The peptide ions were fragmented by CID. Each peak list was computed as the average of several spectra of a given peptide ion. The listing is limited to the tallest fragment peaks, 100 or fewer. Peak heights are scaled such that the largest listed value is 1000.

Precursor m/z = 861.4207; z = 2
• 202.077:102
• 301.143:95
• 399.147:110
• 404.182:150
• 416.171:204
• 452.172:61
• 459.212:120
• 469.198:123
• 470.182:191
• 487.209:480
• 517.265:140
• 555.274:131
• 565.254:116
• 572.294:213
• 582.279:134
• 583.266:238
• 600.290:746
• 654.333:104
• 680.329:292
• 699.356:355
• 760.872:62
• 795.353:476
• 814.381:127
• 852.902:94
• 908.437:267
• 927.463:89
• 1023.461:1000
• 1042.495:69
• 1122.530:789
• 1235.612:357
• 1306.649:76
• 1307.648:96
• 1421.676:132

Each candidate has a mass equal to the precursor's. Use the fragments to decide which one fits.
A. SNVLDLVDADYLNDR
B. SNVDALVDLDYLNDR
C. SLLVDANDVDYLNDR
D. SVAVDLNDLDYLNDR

B fits best.

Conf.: very strong
Peaks accounted for: 202.077 -> b2 | 301.143 -> b3 | 399.147 -> b4-NH3 | 404.182 -> y3 | 416.171 -> b4 | 459.212 -> a5 | 469.198 -> b5-H2O | 470.182 -> b5-NH3 | 487.209 -> b5 | 517.265 -> y4 | 572.294 -> a6 | 582.279 -> b6-H2O | 583.266 -> b6-NH3 | 600.290 -> b6 | 680.329 -> y5 | 699.356 -> b7 | 760.872 -> y13²⁺ | 795.353 -> y6 | 814.381 -> b8 | 852.902 -> precursor-NH3²⁺ | 908.437 -> y7 | 927.463 -> b9 | 1023.461 -> y8 | 1042.495 -> b10 | 1122.530 -> y9 | 1235.612 -> y10 | 1306.649 -> y11 | 1307.648 -> y11 13C | 1421.676 -> y12